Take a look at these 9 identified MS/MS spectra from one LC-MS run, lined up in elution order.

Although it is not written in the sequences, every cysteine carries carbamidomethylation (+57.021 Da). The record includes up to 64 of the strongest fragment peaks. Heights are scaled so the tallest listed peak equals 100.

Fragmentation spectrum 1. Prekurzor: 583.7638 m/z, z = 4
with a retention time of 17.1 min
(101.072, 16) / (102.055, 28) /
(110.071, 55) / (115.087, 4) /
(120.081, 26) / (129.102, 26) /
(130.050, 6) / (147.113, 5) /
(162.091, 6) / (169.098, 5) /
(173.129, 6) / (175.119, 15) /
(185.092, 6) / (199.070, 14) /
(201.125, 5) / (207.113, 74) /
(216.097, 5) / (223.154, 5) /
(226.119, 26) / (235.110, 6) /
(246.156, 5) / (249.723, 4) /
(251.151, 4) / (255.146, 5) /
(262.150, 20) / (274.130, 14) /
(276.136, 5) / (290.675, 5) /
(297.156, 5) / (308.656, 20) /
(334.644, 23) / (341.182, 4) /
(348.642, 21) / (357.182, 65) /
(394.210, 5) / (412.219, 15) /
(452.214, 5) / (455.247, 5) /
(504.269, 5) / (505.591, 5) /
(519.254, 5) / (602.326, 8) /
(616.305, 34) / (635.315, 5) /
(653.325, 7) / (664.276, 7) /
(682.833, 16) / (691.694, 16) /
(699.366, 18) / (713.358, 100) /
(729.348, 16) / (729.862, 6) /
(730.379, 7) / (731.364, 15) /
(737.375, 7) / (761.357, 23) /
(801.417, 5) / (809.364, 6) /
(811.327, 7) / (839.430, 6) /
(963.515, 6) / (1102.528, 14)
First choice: M[Oxidation]KDFGSEPQM[Oxidation]ADHLPPQESR
Confidence: 90%
Error: +0.0 ppm; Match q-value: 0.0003
Fragment ions: 101.072 = imm(Q), 102.055 = imm(E), 110.071 = imm(H), 120.081 = imm(F), 175.119 = y(1), 223.154 = int(HL-28), 226.119 = int(PQ), 251.151 = int(HL), 262.150 = y(2), 276.136 = b(2), 308.656 = y(5)^2, 357.182 = y(6)^2, 452.214 = int(PPQE), 519.254 = y(4), 616.305 = y(5), 664.276 = b(6)-18, 713.358 = y(6), 761.357 = y(13)^2, 811.327 = b(7)

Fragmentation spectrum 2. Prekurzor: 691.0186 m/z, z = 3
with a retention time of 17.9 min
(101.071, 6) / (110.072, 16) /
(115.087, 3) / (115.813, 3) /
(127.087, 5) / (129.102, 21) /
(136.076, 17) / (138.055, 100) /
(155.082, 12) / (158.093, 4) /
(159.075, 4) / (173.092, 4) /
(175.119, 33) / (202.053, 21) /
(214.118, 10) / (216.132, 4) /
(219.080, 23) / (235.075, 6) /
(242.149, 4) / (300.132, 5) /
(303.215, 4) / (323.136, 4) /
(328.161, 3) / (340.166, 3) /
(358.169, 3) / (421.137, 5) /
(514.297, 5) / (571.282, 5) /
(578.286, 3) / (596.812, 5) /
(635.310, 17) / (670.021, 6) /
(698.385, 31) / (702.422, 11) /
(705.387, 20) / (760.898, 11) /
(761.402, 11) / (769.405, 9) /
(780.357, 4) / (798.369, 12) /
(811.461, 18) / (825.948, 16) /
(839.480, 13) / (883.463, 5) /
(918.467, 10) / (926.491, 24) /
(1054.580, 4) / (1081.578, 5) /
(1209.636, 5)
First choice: AM[Oxidation]SDLQSLQNQHTNALKR
Confidence: 99%
Error: +3.1 ppm; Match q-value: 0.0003
Fragment ions: 101.071 = imm(Q), 110.072 = imm(H), 155.082 = b(2)-64, 158.093 = y(1)-17, 175.119 = y(1), 219.080 = b(2), 303.215 = y(2), 421.137 = b(4), 596.812 = y(10)-17^2, 702.422 = y(6), 705.387 = y(12)^2, 760.898 = y(13)-17^2, 761.402 = y(13)-17^2 isotope, 769.405 = y(13)^2, 825.948 = y(14)^2, 839.480 = y(7), 883.463 = y(15)^2, 918.467 = y(16)-17^2, 1081.578 = y(9), 1209.636 = y(10)
Probably co-isolated: VNNKDLPSPIER (2+), giving 214.118 = b(2), 328.161 = b(3), 514.297 = y(4), 571.282 = b(5), 811.461 = y(7), 926.491 = y(8), 1054.580 = y(9)

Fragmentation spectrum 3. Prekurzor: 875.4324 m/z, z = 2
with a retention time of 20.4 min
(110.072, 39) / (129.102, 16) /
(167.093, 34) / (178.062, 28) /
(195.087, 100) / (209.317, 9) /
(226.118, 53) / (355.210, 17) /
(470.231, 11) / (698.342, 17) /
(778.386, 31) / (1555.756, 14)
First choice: GHPQQDYLIIDDHAK
Confidence: 90%
Error: +1.2 ppm; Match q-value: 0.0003
Fragment ions: 110.072 = imm(H), 129.102 = y(1)-18, 167.093 = a(2), 195.087 = b(2), 226.118 = int(PQ), 355.210 = y(3), 470.231 = y(4), 698.342 = y(6), 778.386 = y(13)^2, 1555.756 = y(13)

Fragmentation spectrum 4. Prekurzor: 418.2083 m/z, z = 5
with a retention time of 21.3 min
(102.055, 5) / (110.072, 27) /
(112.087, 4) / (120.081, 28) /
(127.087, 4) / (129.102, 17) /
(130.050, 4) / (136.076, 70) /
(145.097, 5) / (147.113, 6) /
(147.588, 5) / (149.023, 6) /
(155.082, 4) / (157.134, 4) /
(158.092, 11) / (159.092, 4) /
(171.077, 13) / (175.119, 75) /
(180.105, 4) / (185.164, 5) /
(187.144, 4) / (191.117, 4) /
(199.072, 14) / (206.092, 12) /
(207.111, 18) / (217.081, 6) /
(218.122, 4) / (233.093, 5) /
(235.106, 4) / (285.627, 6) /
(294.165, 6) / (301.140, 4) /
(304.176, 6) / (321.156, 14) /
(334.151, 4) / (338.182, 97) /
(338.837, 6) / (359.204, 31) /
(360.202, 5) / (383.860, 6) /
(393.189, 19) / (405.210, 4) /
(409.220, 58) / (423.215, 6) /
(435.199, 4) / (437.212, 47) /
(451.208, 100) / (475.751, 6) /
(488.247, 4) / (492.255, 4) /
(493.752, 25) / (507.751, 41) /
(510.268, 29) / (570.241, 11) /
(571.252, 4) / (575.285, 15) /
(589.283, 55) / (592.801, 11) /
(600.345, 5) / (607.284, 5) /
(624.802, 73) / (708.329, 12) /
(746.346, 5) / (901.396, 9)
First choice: RHEM[Oxidation]PPHIYAITDTAYR
Confidence: 99%
Error: -0.2 ppm; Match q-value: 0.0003
Fragment ions: 102.055 = imm(E), 110.072 = imm(H), 112.087 = imm(R-17), 136.076 = imm(Y), 147.588 = b(2)^2, 158.092 = y(1)-17, 175.119 = y(1), 199.072 = int(TD-18), 207.111 = int(YA-28), 217.081 = int(TD), 235.106 = int(YA), 285.627 = b(4)^2, 294.165 = b(2), 301.140 = b(7)^3, 321.156 = y(2)-17, 334.151 = b(5)^2, 338.182 = y(2), 338.837 = b(8)^3, 393.189 = b(9)^3, 409.220 = y(3), 423.215 = b(3), 451.208 = b(7)^2, 488.247 = b(12)^3, 492.255 = y(4)-18, 507.751 = b(8)^2, 510.268 = y(4), 570.241 = b(4), 589.283 = b(9)^2, 607.284 = y(5)-18, 624.802 = b(10)^2, 708.329 = y(6)-18, 746.346 = b(6)-18

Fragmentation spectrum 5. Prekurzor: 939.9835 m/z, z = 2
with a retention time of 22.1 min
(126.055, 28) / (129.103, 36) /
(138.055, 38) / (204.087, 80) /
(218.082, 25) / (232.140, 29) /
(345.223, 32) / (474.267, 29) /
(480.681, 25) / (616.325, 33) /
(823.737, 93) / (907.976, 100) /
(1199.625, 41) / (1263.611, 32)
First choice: KTESAVSQM[Oxidation]QSVIELGR
Confidence: 90%
Error: +0.4 ppm; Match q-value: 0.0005
Fragment ions: 232.140 = y(2), 345.223 = y(3), 474.267 = y(4), 616.325 = b(6), 907.976 = precursor-64^2, 1263.611 = y(11)

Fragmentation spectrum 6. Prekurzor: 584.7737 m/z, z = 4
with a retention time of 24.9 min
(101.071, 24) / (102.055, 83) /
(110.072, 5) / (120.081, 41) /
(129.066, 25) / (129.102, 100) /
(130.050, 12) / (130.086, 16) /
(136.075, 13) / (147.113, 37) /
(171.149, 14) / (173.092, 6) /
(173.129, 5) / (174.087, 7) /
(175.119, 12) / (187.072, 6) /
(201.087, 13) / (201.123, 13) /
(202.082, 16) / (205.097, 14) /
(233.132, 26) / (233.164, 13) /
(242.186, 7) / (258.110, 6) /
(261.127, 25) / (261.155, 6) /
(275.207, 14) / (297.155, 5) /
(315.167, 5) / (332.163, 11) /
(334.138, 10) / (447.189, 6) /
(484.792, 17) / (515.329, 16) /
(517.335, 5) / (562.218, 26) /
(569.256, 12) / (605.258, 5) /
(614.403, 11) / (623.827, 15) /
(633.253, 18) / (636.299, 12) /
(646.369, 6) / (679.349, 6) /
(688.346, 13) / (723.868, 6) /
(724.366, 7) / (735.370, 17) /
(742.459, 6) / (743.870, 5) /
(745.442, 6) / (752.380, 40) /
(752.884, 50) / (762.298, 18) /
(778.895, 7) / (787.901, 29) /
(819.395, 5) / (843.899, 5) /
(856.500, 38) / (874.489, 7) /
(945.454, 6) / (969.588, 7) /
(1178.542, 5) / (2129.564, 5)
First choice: M[Oxidation]LADDAEAGAEDEKEVEELKK
Confidence: 90%
Error: -3.4 ppm; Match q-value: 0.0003
Fragment ions: 102.055 = imm(E), 129.102 = y(1)-18, 130.086 = y(1)-17, 147.113 = y(1), 233.132 = a(2), 258.110 = int(EAG), 261.127 = b(2), 275.207 = y(2), 332.163 = b(3), 447.189 = b(4), 517.335 = y(4), 562.218 = b(5), 569.256 = b(6)-64, 605.258 = a(6), 623.827 = y(10)^2, 633.253 = b(6), 646.369 = y(5), 679.349 = y(11)-18^2, 688.346 = y(11)^2, 723.868 = y(12)^2, 724.366 = y(12)^2 isotope, 743.870 = y(13)-17^2, 745.442 = y(6), 752.380 = y(13)^2, 752.884 = y(13)^2 isotope, 762.298 = b(7), 778.895 = y(14)-18^2, 787.901 = y(14)^2, 843.899 = y(15)-17^2, 874.489 = y(7), 945.454 = y(17)^2

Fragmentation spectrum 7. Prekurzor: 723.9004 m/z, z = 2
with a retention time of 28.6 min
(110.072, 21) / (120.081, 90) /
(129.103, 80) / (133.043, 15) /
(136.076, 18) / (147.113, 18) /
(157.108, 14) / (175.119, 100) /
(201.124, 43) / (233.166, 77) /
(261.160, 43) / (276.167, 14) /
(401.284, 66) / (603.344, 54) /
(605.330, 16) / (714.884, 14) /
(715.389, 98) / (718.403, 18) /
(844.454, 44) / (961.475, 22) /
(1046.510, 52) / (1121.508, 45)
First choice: RATISLSDSDLLR
Confidence: 90%
Error: +1.7 ppm; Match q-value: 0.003
Fragment ions: 157.108 = y(1)-18, 175.119 = y(1), 201.124 = int(IS), 401.284 = y(3), 603.344 = y(5), 714.884 = precursor-18^2, 715.389 = precursor-17^2, 844.454 = b(8), 1046.510 = b(10)

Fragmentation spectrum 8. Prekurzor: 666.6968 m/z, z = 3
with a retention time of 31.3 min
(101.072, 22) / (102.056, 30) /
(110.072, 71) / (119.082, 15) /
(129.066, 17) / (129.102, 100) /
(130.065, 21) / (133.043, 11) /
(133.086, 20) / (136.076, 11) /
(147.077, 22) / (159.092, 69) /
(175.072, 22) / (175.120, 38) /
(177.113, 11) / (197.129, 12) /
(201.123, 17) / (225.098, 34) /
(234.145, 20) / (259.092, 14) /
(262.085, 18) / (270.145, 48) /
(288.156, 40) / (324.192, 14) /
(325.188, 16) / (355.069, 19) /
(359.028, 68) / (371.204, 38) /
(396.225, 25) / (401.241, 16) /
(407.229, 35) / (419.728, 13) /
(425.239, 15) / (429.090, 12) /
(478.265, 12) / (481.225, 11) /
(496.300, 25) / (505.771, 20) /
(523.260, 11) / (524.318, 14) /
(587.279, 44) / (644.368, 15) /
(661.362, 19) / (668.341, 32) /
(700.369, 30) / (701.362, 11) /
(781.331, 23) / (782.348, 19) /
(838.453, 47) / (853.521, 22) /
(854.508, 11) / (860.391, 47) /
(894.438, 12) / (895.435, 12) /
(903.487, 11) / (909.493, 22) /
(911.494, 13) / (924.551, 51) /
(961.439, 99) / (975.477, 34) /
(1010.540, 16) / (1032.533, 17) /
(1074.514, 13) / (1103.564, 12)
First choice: SSLLKPLNAITCISEHSK
Confidence: 99%
Error: +3.5 ppm; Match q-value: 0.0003
Fragment ions: 102.056 = imm(E), 110.072 = imm(H), 129.102 = y(1)-18, 133.043 = imm(C(cam)), 147.077 = a(2), 175.072 = b(2), 234.145 = y(2), 270.145 = b(3)-18, 288.156 = b(3), 325.188 = int(PLN), 371.204 = y(3), 396.225 = int(PLNA), 401.241 = b(4), 481.225 = y(8)^2, 587.279 = y(5), 700.369 = y(6), 853.521 = b(8), 860.391 = y(7), 924.551 = b(9), 961.439 = y(8), 1074.514 = y(9)

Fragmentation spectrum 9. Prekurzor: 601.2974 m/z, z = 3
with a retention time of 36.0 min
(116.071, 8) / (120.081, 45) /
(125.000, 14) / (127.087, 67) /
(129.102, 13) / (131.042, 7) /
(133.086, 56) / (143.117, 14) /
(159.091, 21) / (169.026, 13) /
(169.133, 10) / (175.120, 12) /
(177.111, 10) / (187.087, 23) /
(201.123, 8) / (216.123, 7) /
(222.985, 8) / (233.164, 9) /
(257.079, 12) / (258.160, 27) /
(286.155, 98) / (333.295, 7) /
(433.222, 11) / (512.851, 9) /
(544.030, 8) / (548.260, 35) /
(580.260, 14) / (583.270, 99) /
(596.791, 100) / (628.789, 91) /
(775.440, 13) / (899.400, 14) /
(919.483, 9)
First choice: VWFLPPVCM[Oxidation]AHCIR
Confidence: 90%
Error: +4.3 ppm; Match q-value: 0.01
Fragment ions: 120.081 = imm(F), 159.091 = imm(W), 175.120 = y(1), 258.160 = a(2), 286.155 = b(2), 433.222 = b(3), 548.260 = y(9)-64^2, 580.260 = y(9)^2, 596.791 = y(10)-64^2, 628.789 = y(10)^2, 899.400 = y(7)-64

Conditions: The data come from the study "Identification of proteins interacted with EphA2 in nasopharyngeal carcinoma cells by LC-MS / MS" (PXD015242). Material from Homo sapiens was analysed. Sample details: strain: 5-8F nasopharyngeal carcinoma cell line; material: cell lysate; health: nasopharyngeal carcinoma; extract: anti-EphA2 co-immunoprecipitate, SDS-PAGE in-gel tryptic digest. Digested with trypsin. For these measurements the instrument was Q Exactive and fragmentation was done by HCD.